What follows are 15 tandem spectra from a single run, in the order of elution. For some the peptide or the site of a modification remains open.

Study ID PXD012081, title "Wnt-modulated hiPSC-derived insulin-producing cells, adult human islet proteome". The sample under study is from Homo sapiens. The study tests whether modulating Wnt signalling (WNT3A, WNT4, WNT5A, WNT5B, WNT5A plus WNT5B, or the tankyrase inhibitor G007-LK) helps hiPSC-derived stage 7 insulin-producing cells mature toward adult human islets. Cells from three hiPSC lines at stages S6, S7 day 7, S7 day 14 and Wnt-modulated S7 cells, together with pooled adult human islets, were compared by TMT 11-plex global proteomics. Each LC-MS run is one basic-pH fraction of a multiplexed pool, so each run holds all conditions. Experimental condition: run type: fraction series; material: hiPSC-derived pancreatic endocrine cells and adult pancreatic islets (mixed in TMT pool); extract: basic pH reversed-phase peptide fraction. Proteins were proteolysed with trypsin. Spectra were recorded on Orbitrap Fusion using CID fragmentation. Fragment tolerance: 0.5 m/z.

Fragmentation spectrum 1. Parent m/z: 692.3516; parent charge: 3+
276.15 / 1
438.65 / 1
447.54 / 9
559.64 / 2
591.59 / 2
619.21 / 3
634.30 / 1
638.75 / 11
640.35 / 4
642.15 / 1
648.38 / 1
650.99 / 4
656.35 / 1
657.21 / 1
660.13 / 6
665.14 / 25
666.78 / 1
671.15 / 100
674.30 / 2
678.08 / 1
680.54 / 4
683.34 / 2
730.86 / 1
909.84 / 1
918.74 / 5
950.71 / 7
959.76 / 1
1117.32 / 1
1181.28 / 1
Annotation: {"447.54": "y7++", "591.59": "b7++", "950.71": "b13++", "559.64": "y9-H2O++", "660.13": "b3-H2O"}
What it could be:
  [+229.1629]-RYEM[+15.9949]LQDNVEGYRR with an M+1 precursor (70%)
Neutral mass: 2074.033 Da (M+1 peak)

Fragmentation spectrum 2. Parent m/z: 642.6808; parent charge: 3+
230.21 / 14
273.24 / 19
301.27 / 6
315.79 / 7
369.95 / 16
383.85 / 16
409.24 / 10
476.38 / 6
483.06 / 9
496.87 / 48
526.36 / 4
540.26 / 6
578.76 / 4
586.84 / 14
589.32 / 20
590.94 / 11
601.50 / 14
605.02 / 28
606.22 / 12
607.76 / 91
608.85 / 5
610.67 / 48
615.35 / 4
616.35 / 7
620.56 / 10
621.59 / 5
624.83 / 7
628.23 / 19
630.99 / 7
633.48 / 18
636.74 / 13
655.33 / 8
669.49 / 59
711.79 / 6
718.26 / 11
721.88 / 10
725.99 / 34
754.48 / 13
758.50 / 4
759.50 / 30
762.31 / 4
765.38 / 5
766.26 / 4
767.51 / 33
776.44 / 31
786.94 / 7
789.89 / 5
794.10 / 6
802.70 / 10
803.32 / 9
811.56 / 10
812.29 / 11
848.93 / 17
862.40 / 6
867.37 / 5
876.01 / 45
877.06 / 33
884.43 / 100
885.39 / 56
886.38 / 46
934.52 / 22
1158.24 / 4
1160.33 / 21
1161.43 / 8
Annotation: no ion series assigned
What it could be: unknown
Neutral mass: 1925.021 Da

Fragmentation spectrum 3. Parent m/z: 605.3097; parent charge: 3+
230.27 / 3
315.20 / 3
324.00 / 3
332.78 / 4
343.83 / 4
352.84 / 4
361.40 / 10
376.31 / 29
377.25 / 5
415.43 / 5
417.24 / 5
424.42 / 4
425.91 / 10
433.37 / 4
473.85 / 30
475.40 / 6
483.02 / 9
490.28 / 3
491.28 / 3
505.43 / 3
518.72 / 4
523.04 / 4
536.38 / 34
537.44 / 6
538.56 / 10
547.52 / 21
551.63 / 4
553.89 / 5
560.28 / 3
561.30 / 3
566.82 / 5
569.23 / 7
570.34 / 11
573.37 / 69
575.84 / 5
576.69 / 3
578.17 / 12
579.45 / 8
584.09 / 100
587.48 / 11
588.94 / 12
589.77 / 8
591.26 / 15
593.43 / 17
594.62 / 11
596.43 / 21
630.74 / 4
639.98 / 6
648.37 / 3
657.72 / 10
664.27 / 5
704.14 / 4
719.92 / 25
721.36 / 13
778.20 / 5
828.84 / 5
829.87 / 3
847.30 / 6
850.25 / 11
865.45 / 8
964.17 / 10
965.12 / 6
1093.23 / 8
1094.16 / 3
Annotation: {"376.31": "y1", "536.38": "y2", "664.27": "y3", "721.36": "y4", "361.40": "y4++", "850.25": "y5", "425.91": "y5++", "475.40": "y6++", "518.72": "y7++", "569.23": "y8++", "505.43": "b3", "865.45": "b7", "433.37": "b7++", "483.02": "b8++", "547.52": "b9++", "575.84": "b10++", "639.98": "b11++", "588.94": "y9-H2O++", "473.85": "b8-H2O++", "719.92": "b12++ or y11-H2O++", "377.25": "y1 isotope", "537.44": "y2 isotope"}
What it could be:
  [+229.1629]-AGFN[+0.9840]GTSVEGQC[+57.0215]K[+229.1629] (95%)
Mass error: -0.5 ppm
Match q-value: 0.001
Protein match: Mitogen-activated protein kinase kinase kinase 4 (MAP3K4, Q9Y6R4)
Neutral mass: 1812.907 Da

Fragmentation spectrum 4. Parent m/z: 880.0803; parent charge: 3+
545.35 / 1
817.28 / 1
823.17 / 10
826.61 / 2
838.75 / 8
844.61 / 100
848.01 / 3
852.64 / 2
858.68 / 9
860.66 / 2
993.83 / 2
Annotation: {"545.35": "y5", "838.75": "y15++"}
What it could be:
  [+229.1629]-NSC[+57.0215]IVC[+57.0215]NM[+31.9898]GHSNTEIDVASLR (30%)
Neutral mass: 2637.219 Da

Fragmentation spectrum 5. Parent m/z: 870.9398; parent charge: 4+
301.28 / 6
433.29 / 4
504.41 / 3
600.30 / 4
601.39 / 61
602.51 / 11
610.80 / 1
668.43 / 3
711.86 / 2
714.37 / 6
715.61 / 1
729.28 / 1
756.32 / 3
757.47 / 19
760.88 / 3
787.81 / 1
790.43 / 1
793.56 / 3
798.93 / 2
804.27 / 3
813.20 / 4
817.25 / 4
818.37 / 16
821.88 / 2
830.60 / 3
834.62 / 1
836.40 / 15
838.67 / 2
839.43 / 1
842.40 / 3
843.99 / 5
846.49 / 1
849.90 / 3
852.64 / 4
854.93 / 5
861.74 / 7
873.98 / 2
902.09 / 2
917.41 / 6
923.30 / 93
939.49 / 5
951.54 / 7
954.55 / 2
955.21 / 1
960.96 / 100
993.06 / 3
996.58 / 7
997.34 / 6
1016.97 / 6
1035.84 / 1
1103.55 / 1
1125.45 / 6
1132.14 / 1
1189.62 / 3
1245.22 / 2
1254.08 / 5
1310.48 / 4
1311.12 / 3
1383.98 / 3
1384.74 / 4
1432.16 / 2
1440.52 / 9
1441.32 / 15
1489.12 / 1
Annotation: {"433.29": "y2", "504.41": "y3", "601.39": "y4", "301.28": "y4++", "714.37": "y5", "923.30": "y16++", "668.43": "b11++", "760.88": "b13++", "818.37": "b14++", "939.49": "b17++", "996.58": "b18++", "836.40": "b23+++", "1383.98": "b25++", "1440.52": "b26++", "602.51": "y4 isotope"}
What it could be:
  [+229.1629]-GRGGPPGQFHDNAN[+0.9840]GGQNGTVQEIM[+15.9949]IPAGK[+229.1629] with an M+1 precursor (75%)
  [+229.1629]-GRGGPPGQFHDNANGGQN[+0.9840]GTVQEIM[+15.9949]IPAGK[+229.1629] with an M+1 precursor (5%)
Protein match: Far upstream element-binding protein 2 (KHSRP, Q92945)
Neutral mass: 3479.730 Da (M+1 peak)

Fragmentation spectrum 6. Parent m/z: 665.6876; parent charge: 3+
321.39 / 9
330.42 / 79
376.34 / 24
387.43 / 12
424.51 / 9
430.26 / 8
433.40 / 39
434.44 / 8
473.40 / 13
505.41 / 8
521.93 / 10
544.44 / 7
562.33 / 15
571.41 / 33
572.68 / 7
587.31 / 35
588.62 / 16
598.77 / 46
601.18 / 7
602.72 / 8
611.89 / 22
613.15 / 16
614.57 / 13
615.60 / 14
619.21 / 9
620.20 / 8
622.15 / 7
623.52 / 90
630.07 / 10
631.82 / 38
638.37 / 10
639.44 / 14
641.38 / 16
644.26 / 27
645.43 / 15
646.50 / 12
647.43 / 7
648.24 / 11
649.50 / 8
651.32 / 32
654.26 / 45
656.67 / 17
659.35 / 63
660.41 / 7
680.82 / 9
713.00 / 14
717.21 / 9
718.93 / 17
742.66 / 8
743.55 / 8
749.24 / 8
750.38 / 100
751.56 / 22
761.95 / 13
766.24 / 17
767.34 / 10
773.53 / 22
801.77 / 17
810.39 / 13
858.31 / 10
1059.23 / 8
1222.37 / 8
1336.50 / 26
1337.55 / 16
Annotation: no ion series assigned
What it could be: unassigned
Neutral mass: 1994.041 Da

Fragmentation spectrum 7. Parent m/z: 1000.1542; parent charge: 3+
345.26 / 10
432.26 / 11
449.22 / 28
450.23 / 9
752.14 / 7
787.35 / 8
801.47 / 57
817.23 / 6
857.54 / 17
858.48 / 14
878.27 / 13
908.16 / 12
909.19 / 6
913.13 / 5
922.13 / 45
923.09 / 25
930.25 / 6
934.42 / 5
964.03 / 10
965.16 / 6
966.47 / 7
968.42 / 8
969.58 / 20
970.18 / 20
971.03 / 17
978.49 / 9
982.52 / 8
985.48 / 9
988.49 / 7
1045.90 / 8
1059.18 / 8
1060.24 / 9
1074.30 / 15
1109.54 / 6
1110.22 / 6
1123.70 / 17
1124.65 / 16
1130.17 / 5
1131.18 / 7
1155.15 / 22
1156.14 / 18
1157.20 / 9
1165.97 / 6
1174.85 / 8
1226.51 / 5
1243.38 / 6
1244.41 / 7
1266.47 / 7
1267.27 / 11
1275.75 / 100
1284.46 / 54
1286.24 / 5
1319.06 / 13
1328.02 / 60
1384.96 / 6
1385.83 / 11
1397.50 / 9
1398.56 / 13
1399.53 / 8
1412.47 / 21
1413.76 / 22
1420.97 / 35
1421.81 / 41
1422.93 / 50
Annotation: {"449.22": "y3", "752.14": "y6", "908.16": "y8", "1284.46": "y11", "1397.50": "y12", "878.27": "y13++", "934.42": "y14++", "970.18": "y15++", "1155.15": "y18++", "345.26": "b1", "432.26": "b2", "817.23": "b5", "930.25": "b6", "857.54": "b11++", "922.13": "b12++", "1045.90": "b14++", "1074.30": "b15++", "1123.70": "b16++", "1412.47": "b21++", "913.13": "b12-H2O++", "450.23": "y3 isotope", "909.19": "y8 isotope"}
What it could be:
  [+229.1629]-DSPC[+57.0215]QLEALK[+229.1629]LESC[+57.0215]GVTSDNC[+57.0215]R with an M+1 precursor (90%)
Protein match: Ribonuclease inhibitor (RNH1, P13489)
Neutral mass: 2997.441 Da (M+1 peak)

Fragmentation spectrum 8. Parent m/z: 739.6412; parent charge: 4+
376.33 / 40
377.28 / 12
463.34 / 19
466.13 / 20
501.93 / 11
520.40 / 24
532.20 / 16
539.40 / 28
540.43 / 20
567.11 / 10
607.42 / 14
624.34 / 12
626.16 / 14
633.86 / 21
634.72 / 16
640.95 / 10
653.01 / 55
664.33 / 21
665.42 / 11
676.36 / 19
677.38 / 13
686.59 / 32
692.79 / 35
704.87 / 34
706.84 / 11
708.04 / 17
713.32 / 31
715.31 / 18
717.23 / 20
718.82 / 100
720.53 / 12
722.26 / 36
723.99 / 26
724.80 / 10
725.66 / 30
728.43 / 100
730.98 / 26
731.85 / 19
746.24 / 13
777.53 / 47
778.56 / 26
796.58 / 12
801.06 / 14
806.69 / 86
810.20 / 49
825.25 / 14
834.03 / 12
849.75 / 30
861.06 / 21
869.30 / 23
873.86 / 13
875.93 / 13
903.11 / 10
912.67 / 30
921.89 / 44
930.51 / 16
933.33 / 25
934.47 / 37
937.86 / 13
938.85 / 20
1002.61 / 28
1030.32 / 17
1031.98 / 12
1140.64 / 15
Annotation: no ion series assigned
What it could be: not identified
Neutral mass: 2954.536 Da

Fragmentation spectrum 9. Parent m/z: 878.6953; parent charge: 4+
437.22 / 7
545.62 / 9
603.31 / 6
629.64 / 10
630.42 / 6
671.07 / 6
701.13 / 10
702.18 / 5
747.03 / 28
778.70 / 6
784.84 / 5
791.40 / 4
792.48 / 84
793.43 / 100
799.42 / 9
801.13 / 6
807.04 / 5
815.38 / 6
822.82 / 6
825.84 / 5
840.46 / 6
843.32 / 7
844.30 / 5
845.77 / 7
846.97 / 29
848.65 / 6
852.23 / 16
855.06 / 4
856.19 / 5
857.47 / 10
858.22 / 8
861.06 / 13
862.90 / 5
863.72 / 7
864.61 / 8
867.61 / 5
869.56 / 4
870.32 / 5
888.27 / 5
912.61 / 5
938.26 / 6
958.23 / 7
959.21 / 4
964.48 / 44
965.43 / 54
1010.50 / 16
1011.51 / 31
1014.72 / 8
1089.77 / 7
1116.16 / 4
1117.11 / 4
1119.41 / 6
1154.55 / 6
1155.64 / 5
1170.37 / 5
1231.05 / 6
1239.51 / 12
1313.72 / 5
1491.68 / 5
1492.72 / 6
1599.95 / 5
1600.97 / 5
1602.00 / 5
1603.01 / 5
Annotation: {"701.13": "y5", "958.23": "y7", "1491.68": "y12", "964.48": "y17++", "791.40": "b3", "545.62": "b6++", "629.64": "b8++", "792.48": "b12++", "1010.50": "b17++", "870.32": "y6-NH3", "1239.51": "b8-H2O", "702.18": "y5 isotope", "959.21": "y7 isotope"}
What it could be:
  [+229.1629]-K[+229.1629]M[+15.9949]GQAVPAPTGAPPGGQPDYSAAWAEYYR with an M+1 precursor (85%)
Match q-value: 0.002
Protein match: Far upstream element-binding protein 1 (FUBP1, Q96AE4)
Neutral mass: 3510.752 Da (M+1 peak)

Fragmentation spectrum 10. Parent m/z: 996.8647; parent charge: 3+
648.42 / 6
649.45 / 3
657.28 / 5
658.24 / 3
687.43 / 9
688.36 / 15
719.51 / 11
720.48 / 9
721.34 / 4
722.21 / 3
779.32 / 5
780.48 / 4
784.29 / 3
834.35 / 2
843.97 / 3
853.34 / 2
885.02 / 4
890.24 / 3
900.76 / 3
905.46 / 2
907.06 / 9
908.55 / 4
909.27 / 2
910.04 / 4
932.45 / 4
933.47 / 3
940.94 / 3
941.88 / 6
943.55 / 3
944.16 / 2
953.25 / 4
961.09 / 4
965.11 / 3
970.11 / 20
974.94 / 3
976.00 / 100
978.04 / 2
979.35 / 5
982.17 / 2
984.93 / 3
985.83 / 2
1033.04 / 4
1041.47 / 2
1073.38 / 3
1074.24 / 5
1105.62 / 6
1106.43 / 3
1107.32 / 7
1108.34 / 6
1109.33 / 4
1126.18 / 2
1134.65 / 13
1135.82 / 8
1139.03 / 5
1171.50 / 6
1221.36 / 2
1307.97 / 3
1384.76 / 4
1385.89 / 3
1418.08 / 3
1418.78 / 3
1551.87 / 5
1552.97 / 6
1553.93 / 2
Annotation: {"648.42": "y4", "779.32": "y5", "1551.87": "y12", "1134.65": "y16++", "719.51": "b8++", "885.02": "b11++", "984.93": "b13++", "1105.62": "b15++", "976.00": "b13-H2O++", "649.45": "y4 isotope", "1552.97": "y12 isotope"}
What it could be:
  [+229.1629]-M[+15.9949]QTDK[+229.1629]PFDQ[+0.9840]TTISLQMGTNK[+229.1629] (50%)
  [+229.1629]-M[+15.9949]QTDK[+229.1629]PFDQTTISLQ[+0.9840]MGTNK[+229.1629] (20%)
  [+229.1629]-M[+15.9949]QTDK[+229.1629]PFDQTTISLQMGTNK[+229.1629] with an M+1 precursor (10%)
  [+229.1629]-M[+15.9949]QTDK[+229.1629]PFDQTTISLQMGTN[+0.9840]K[+229.1629] (5%)
Neutral mass: 2987.572 Da

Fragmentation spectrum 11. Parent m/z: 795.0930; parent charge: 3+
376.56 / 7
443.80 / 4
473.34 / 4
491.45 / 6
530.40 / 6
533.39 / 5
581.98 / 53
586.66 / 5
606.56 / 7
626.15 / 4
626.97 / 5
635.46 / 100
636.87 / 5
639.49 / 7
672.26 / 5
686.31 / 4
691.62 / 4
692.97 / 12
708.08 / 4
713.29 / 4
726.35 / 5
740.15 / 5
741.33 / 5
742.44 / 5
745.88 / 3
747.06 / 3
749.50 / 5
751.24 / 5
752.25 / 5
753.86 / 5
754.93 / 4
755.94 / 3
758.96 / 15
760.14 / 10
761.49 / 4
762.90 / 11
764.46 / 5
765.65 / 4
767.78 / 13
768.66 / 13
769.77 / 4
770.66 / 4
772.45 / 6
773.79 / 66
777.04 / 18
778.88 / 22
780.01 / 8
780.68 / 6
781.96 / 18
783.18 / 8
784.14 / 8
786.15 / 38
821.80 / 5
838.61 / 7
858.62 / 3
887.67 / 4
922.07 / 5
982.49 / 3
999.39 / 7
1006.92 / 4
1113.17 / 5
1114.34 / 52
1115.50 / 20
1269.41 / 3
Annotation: {"473.34": "y2", "530.40": "y3", "635.46": "y10++", "692.97": "y11++", "749.50": "y12++", "672.26": "b4", "999.39": "b7", "1114.34": "b8", "768.66": "b12++", "1115.50": "b8 isotope"}
What it could be:
  [+229.1629]-ELAEITLDPPP[+15.9949]NC[+57.0215]SAGPK[+229.1629] (20%)
  [+229.1629]-ELAEITLDPP[+15.9949]PNC[+57.0215]SAGPK[+229.1629] (15%)
The doubt is over which residue is modified.
Neutral mass: 2382.257 Da

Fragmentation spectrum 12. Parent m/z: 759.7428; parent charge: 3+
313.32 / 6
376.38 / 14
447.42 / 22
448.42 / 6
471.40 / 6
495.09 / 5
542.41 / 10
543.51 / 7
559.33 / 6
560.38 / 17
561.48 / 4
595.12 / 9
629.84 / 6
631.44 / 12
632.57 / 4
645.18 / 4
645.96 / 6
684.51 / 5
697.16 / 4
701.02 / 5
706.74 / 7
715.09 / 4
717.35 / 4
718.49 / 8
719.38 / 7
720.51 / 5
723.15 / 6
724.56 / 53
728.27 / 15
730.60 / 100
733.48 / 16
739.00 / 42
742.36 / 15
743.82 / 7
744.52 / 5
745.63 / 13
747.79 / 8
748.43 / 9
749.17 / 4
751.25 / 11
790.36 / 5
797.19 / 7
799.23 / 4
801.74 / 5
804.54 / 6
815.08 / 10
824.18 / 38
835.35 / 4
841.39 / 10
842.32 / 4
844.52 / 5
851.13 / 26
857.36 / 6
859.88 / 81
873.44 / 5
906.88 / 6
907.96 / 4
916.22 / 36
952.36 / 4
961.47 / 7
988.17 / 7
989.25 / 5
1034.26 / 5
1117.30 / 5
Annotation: {"447.42": "y2", "560.38": "y3", "631.44": "y4", "873.44": "y6", "841.39": "b7", "559.33": "b9++", "595.12": "b10++", "824.18": "b14++", "859.88": "b15++", "916.22": "b16++", "542.41": "y3-H2O", "745.63": "y12-H2O++", "815.08": "b14-H2O++", "742.36": "y5-NH3 or a6", "751.25": "b13-H2O++ or b13-NH3++", "448.42": "y2 isotope", "561.48": "y3 isotope", "632.57": "y4 isotope", "842.32": "b7 isotope"}
What it could be:
  [+229.1629]-GPDGLTAFEATDNQAIK[+229.1629]A (85%)
Mass error: +0.5 ppm
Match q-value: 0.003
Protein match: Myotrophin (MTPN, P58546)
Neutral mass: 2276.207 Da

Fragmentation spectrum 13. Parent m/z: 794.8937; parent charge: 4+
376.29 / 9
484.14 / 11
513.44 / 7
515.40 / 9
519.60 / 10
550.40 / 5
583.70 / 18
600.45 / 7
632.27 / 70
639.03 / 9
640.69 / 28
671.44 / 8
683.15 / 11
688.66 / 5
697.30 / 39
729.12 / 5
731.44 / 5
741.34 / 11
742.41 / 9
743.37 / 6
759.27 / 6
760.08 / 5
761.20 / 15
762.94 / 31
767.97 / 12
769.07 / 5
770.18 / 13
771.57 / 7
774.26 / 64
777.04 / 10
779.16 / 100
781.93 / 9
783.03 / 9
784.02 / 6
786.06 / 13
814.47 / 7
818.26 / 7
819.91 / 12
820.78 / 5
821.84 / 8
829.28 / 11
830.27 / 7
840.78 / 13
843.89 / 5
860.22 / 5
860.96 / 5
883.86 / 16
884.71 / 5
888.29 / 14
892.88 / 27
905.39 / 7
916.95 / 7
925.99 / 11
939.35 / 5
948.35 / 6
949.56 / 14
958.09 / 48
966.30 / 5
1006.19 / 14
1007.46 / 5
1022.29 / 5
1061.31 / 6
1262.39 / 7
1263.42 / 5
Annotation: {"376.29": "y1", "600.45": "y3", "671.44": "y4", "905.39": "y6", "632.27": "y9++", "892.88": "y13++", "515.40": "b3", "829.28": "b5", "966.30": "b6", "484.14": "b6++", "519.60": "b7++", "640.69": "b9++", "697.30": "b10++", "819.91": "b12++", "583.70": "b8++ or y8++", "1006.19": "y15++ or b15++", "830.27": "b5 isotope"}
What it could be:
  [+229.1629]-IGDWQHAQNIMDQM[+15.9949]PPYYAASHK[+229.1629] with an M+1 precursor (80%)
  [+229.1629]-IGDWQHAQNIM[+15.9949]DQMPPYYAASHK[+229.1629] with an M+1 precursor (5%)
  [+229.1629]-IGDWQHAQNIMDQMP[+15.9949]PYYAASHK[+229.1629] with an M+1 precursor (5%)
The doubt is over which residue is modified.
Protein match: THO complex subunit 2 (THOC2, Q8NI27)
Neutral mass: 3175.546 Da (M+1 peak)

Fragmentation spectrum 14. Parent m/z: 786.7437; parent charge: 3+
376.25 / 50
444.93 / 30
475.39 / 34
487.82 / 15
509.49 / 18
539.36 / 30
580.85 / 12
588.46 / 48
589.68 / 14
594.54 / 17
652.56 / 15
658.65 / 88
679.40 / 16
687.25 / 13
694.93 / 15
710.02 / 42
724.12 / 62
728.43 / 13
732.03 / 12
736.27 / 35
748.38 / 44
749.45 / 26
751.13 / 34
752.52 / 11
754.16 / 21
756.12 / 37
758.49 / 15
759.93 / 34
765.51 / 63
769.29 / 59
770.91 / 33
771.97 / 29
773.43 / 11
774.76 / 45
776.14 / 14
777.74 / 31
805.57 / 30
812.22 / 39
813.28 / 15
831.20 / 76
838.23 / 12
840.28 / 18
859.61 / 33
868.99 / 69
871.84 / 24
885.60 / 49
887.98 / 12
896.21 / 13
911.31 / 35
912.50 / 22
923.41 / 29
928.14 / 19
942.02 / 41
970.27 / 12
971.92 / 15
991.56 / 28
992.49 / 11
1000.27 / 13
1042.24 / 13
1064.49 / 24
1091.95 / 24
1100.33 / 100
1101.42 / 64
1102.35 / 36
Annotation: {"376.25": "y1", "475.39": "y2", "588.46": "y3", "748.38": "y4", "911.31": "y5", "971.92": "y14++", "773.43": "b4", "444.93": "b5++", "509.49": "b6++", "594.54": "b8++", "658.65": "b9++", "724.12": "b10++", "805.57": "b11++", "885.60": "b12++", "942.02": "b13++", "991.56": "b14++", "749.45": "y4 isotope", "912.50": "y5 isotope"}
What it could be:
  [+229.1629]-WNSRDEVAQMYC[+57.0215]LVK[+229.1629] with an M+1 precursor (99%)
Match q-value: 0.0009
Protein match: Phosphatidylinositol 4,5-bisphosphate 3-kinase catalytic subunit alpha isoform (PIK3CA, P42336)
Neutral mass: 2357.209 Da (M+1 peak)

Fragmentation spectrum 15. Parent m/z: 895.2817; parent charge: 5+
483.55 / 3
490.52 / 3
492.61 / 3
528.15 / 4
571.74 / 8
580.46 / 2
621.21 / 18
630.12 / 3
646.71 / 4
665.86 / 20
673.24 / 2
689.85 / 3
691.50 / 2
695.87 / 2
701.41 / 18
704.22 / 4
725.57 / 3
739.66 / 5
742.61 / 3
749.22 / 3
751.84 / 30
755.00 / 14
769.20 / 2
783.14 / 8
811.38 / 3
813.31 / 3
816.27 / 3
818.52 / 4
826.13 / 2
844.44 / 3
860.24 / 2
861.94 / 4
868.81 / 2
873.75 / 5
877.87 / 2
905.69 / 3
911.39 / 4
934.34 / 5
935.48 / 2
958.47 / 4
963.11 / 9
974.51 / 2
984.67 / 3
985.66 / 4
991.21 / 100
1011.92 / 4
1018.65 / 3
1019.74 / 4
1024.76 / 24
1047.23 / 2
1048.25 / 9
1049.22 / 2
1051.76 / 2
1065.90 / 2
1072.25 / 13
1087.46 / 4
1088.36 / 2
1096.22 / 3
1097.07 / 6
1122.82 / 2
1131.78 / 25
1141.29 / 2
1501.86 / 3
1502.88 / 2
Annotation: {"1131.78": "y18++", "1024.76": "y27+++", "1072.25": "y29+++", "490.52": "b2", "665.86": "b11++", "1501.86": "b13", "751.84": "b13++", "991.21": "y26+++ or b18++", "1502.88": "b13 isotope"}
What it could be:
  [+229.1629]-IFPPETSASVAATPPPSTASAPAAVNSSASADK[+229.1629]PLSNM[+15.9949]K[+229.1629] with an M+1 precursor (65%)
  [+229.1629]-IFPPETSASVAATPPPSTASAPAAVNSSASADK[+229.1629]P[+15.9949]LSNMK[+229.1629] with an M+1 precursor (20%)
The doubt is over which residue is modified.
Protein match: Poly [ADP-ribose] polymerase 1 (PARP1, P09874)
Neutral mass: 4471.372 Da (M+1 peak)